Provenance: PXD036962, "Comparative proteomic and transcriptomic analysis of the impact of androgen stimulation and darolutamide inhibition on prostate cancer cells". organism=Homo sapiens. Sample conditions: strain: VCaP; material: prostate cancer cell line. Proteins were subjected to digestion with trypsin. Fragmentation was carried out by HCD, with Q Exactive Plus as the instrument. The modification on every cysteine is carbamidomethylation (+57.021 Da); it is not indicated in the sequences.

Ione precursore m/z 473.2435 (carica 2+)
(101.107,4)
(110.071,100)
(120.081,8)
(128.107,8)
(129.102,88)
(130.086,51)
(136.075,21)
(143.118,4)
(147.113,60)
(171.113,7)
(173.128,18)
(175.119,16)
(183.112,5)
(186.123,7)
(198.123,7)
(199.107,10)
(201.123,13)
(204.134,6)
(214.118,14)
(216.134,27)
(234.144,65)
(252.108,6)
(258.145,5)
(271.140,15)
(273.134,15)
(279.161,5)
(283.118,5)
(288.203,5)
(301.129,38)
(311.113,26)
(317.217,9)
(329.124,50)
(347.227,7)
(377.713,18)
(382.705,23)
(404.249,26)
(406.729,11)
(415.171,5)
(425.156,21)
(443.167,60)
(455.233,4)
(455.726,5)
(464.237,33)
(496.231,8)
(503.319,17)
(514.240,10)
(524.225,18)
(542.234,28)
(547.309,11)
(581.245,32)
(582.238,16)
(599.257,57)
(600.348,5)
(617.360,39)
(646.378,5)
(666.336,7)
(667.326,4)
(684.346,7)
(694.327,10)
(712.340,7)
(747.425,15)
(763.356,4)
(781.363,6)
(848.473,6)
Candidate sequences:
1) (fo)-YHNVGLSK | probable, 85%
Elemental formula: C42H64N12O13
Calculated monoisotopic mass: 944.4716 Da
Bonds covered: 7 of 7
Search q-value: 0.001
Species: Homo sapiens
Identified fragments:
110.071	immonium H
129.102	y1-H2O
234.144	y2
443.167	b3
147.113	y1
599.257	b5
130.086	y1-NH3
329.124	b2
617.360	y6
301.129	a2
464.237	p-H2O(2+)
581.245	b5-H2O
542.234	b4
216.134	y2-H2O
404.249	y4
311.113	b2-H2O
425.156	b3-H2O
136.075	immonium Y
173.128	int(LS-CO)
377.713	y7(2+)
524.225	b4-H2O
503.319	y5
271.140	int(NVG)
214.118	int(NV)
201.123	int(LS)
514.240	a4
694.327	b6-H2O
171.113	int(GL)
186.123	int(NV-CO)
684.346	a6
347.227	y3
712.340	b6
781.363	b7-H2O
252.108	int(HN)
415.171	a3
258.145	int(GLS)
183.112	int(LS-H2O)
101.107	immonium K
143.118	int(GL-CO)